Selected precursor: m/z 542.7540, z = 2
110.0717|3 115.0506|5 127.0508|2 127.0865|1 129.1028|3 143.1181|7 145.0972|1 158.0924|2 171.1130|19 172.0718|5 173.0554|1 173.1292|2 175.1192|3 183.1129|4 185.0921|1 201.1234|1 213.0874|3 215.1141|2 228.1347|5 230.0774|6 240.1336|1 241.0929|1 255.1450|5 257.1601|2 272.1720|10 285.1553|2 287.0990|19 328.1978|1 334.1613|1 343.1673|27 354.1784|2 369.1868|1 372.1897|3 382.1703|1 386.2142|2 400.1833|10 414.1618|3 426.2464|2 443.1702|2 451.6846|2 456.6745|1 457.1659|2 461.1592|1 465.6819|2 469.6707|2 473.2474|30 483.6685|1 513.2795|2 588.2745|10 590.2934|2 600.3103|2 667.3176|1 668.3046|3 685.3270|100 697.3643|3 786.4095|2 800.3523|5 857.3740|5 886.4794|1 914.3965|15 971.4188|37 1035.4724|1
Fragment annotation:
mz,ion
175.1192,y1
272.1720,y2
386.2142,y3
473.2474,y4
588.2745,y5
685.3270,y6
343.1673,y6^2
800.3523,y7
857.3740,y8
914.3965,y9
971.4188,y10
171.1130,b2
228.1347,b3
285.1553,b4
400.1833,b5
158.0924,y1-17
255.1450,y2-17
369.1868,y3-17
667.3176,y6-18
668.3046,y6-17
334.1613,y6-18^2
382.1703,b5-18
143.1181,a2
257.1601,a4
372.1897,a5
115.0506,internal GG
172.0718,internal GGG
173.0554,internal GD
185.0921,internal DP-28
213.0874,internal DP
230.0774,internal GGD
287.0990,internal GGGD
414.1618,internal PDSN
What it could be:
  LGGGDPDSNPR (0.99)
Chemical formula: C43H69N15O18
Calculated mass: 1083.4945 Da
Precursor mass error: -1.0 ppm
Cleavages seen: 10 of 10
Stretches of unproven order: none

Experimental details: Cleavage enzyme: trypsin. The instrument used was Q Exactive.